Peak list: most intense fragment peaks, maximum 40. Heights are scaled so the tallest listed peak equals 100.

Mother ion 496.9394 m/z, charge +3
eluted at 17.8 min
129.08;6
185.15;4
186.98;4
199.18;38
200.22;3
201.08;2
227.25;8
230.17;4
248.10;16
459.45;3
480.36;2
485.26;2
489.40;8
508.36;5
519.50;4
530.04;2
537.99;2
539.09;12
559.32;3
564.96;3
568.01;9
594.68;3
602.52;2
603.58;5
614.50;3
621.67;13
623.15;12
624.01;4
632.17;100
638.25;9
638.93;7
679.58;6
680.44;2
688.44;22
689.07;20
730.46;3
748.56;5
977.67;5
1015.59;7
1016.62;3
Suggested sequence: LLGEVTKNDRDTK
Conf.: 99%
Theoretical neutral mass: 1487.7944 Da; Mass error: +1.3 ppm; Share of listed intensity explained: 68%; Backbone bonds with an ion: 8 of 12; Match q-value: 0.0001; Measured neutral mass: 1487.796 Da; Residues the ladder does not order: T6-K7, N8-D9, R10-D11, T12-K13
Labelled peaks:
a_2: 199.18
b_2: 227.25
y_2: 248.10
y_8++: 489.40
y_4: 519.50
y_9++: 539.09
y_10++: 603.58
b_11++: 621.67
y_11-H2O++: 623.15
y_11++: 632.17
y_12++: 688.44
y_6-H2O: 730.46
y_6: 748.56
y_8: 977.67

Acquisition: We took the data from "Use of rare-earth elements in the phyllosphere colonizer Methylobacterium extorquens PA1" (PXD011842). Organism(s): Methylorubrum extorquens PA1. Conditions of this sample: strain: PA1; material: bacterial cells. The digest was prepared with trypsin. Fragmentation: HCD; instrument: Orbitrap Fusion. Fragment m/z values are accurate only to about 0.5.